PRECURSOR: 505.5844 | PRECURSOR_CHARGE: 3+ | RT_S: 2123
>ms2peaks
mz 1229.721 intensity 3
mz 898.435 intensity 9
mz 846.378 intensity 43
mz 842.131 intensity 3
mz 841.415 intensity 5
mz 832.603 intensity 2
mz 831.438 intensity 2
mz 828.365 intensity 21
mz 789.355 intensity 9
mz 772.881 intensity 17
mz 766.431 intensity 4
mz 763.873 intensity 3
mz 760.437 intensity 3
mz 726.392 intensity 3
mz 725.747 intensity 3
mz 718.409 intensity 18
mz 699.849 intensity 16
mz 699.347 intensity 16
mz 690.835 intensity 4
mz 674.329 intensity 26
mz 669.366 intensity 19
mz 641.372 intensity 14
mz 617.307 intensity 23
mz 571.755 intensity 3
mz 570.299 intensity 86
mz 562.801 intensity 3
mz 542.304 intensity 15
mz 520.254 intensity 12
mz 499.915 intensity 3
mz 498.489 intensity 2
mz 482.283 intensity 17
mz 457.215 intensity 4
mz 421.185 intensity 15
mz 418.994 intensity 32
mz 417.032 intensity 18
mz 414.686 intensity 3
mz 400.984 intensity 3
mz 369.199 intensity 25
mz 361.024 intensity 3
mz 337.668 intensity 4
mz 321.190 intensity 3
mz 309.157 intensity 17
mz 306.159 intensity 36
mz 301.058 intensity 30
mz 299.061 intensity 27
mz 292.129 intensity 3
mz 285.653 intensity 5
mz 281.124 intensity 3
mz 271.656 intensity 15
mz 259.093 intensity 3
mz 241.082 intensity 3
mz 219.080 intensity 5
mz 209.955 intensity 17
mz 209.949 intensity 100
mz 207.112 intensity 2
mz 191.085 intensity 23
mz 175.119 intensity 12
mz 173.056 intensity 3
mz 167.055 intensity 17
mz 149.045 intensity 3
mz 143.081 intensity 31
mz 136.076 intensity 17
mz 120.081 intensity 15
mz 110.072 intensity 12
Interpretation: GRGEGLVGDGPVDMR 0.99
Formula: C61H103N21O22S
Calculated mass: 1513.7307 Da
Precursor error: +0.4 ppm
Explained intensity: 42%
Bond coverage: 10 of 14
Source protein: Transcriptional repressor p66-alpha (GATAD2A, Q86YP4)
Position in protein: 72-86
Taxon: Homo sapiens
Measured neutral mass: 1513.731 Da
Residues the ladder does not order: G1-G5
Peak labels: 175.119 y1, 306.159 y2, 421.185 y3, 520.254 y4, 617.307 y5, 309.157 y5 2+, 674.329 y6, 337.668 y6 2+, 789.355 y7, 846.378 y8, 457.215 b5, 570.299 b6, 285.653 b6 2+, 669.366 b7, 726.392 b8, 841.415 b9, 898.435 b10, 828.365 y8-H2O, 414.686 y8-H2O 2+, 542.304 a6, 641.372 a7

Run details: Species of origin: Homo sapiens. Sample details: strain: U2OS; material: cells; extract: SUMO-modified peptides enriched; method: Q Exactive HF, fractionated; fraction: fraction 2. Frag. method: HCD.